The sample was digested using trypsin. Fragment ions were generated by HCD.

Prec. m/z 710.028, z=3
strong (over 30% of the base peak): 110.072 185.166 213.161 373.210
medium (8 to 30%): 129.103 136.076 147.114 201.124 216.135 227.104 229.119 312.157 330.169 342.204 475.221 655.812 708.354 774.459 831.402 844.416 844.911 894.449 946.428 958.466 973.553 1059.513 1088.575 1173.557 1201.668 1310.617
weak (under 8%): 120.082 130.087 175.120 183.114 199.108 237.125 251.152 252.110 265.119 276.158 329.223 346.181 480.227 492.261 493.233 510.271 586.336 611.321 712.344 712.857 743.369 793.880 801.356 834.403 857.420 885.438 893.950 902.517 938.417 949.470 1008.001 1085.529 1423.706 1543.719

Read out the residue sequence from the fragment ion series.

With m/z 710.028 and charge 3+, the precursor has a neutral mass of 2127.062 Da.

Stepping through the y ions from the C-terminus, beginning from water plus a proton (19.018):
y1 147.114: +128.096 = K
y2 276.158: +129.044 = E
y3 373.210: +97.052 = P
y4 510.271: +137.061 = H
y5 611.321: +101.050 = T
y7 831.402: +220.081 = a gap, perhaps G + Y
y8 946.428: +115.026 = D
y9 1059.513: +113.085 = L/I
y10 1173.557: +114.044 = N
y11 1310.617: +137.060 = H
y12 1423.706: +113.089 = L/I
Last y -> MH+ (whole peptide): 704.36 = residues not identified by this step

b series, N-terminal end first, starting from the mass of a proton (1.007):
b2 213.161: +212.154 = a gap, perhaps L/I + V
b3 342.204: +129.043 = E

From b 342.204, y 1423.706 and the neutral mass: 363.17 = residues not identified by this step

What the steps support is (212.154 Da)E(363.17 Da)LHNLD(220.081 Da)THPEK; they leave the rest open. Any L could be I.

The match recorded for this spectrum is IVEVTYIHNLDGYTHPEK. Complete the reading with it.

IV accounts for the 212.154 gap (calc. 212.152).
VTY accounts for the 363.17 gap (calc. 363.179).
GY accounts for the 220.081 gap (calc. 220.085).
Whole peptide: calculated 2127.064 Da, measured 2127.062.

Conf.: near certain, 99%
Peak annotations: {"y1": 147.114, "y2": 276.158, "y3": 373.210, "y4": 510.271, "y5": 611.321, "y7": 831.402, "y8": 946.428, "y9": 1059.513, "y10": 1173.557, "y11": 1310.617, "y11++": 655.812, "y12": 1423.706, "y13++": 793.880, "y14++": 844.416, "y15++": 893.950, "y16++": 958.466, "y17++": 1008.001, "b2": 213.161, "b3": 342.204, "y1-H2O": 129.103, "y1-NH3": 130.087, "y4-H2O": 492.261, "y15-NH3++": 885.438, "y16-H2O++": 949.470, "a2": 185.166, "int. VT-H2O": 183.114, "int. PE-CO": 199.108, "int. VT": 201.124, "int. PE": 227.104, "int. VE": 229.119, "int. TY-CO": 237.125, "int. IH": 251.152, "int. HN": 252.110, "int. TY": 265.119, "int. EVT-H2O": 312.157, "int. EVT": 330.169, "int. EVTY": 493.233, "immonium H": 110.072, "immonium Y": 136.076, "y14++ isotope": 844.911, "y15++ isotope": 894.449}
Looks chimeric with: SKLDAQPELFIR, 2+, precursor 708.90. Ions: y1 175.120, b2 216.135, b3 329.223, y6 774.459, y7 902.517, y8 973.553, y9 1088.575, y10 1201.668